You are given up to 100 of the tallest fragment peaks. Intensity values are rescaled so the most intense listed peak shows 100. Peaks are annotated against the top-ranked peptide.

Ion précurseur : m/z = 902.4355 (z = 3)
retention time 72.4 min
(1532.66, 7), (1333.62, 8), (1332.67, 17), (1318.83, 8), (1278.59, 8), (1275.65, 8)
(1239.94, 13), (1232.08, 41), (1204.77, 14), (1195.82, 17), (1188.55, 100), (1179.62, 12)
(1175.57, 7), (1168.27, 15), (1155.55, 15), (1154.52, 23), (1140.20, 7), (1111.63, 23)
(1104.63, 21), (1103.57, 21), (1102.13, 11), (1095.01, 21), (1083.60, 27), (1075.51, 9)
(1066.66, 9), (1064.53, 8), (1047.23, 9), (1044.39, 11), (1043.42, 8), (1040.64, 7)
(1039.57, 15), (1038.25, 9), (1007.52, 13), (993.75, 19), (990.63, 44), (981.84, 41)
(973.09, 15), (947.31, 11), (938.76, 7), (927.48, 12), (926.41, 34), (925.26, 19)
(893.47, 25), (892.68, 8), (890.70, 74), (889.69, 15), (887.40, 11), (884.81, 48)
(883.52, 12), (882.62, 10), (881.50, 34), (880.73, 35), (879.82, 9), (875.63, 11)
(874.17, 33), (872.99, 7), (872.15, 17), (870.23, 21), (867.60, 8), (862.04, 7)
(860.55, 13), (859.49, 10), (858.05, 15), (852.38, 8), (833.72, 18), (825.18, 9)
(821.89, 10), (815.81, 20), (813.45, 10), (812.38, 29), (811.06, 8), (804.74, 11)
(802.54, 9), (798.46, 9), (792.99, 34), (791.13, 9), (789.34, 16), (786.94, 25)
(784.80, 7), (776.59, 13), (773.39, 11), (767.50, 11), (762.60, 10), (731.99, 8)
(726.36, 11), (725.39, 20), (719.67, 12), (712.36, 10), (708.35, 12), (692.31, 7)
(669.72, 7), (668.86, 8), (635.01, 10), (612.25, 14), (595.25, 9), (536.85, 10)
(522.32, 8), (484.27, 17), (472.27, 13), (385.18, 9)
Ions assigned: 484.27 y4, 522.32 b5-H2O, 595.25 y5-NH3, 612.25 y5, 708.35 b6-H2O or y6-NH3, 725.39 y6, 767.50 b13-H2O^2, 776.59 b13^2, 792.99 y20^3, 812.38 y7, 813.45 y7 iso1, 860.55 y15^2, 890.70 b15^2, 926.41 y8, 927.48 y8 iso1, 990.63 y17^2, 1039.57 y9, 1040.64 y9 iso1, 1083.60 y18^2, 1111.63 b19^2, 1140.20 y19^2, 1154.52 y10, 1155.55 y10 iso1, 1188.55 y20^2, 1204.77 b20^2, 1232.08 y21^2, 1275.65 b22^2
Best candidate: ELSPLWEMHQ[+0.9840]EGIDLNSIQWAAH (70%) or ELSPLWEMHQEGIDLN[+0.9840]SIQWAAH (20%)
These differ only in where the modification sits.
Source protein: Cysteine desulfurase IscS (iscS, A0A1E7YX73) | Location: 400-422

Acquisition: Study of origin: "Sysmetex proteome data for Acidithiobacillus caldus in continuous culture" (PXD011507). The sample derives from Acidithiobacillus caldus. Conditions of this sample: strain: DSM 8584; genome: GCF_000175575.2; setting: axenic continuous culture, 38 °C; medium: Mackintosh basal salt medium with 5 mM potassium tetrathionate, pH 2.0. The digesting enzyme was trypsin. The mass spectrometer used was LTQ Orbitrap Elite, with CID as the fragmentation method. Fragment tolerance: 0.5 m/z.